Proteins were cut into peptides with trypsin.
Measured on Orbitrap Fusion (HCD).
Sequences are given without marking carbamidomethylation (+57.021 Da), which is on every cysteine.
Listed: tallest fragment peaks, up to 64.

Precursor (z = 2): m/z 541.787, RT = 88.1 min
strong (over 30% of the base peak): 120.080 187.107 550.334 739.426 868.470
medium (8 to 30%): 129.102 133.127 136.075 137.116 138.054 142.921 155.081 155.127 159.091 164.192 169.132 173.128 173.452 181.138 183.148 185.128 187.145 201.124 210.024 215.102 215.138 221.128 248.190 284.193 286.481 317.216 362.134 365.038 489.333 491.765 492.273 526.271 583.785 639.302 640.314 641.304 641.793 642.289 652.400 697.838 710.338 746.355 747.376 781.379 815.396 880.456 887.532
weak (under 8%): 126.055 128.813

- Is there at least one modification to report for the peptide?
  Yes, namely a SILAC label on K9.

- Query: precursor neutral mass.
  By the relation M = (m/z − 1.00728) × 2, M is 1081.559 Da.

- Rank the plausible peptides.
  #1 DVESYLQPK[Label:2H(4)], probability 99%

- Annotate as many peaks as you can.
  187.107	a2
868.470	y7
739.426	y6
248.190	y2
136.075	imm Y
215.102	b2
652.400	y5
489.333	y4
133.127	y1-H2O

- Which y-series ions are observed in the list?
  y2, y4, y5, y6 and y7.

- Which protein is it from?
  PIN2/TERF1-interacting telomerase inhibitor 1 (PINX1, Q96BK5), residues 223 to 231.

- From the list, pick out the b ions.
  b2.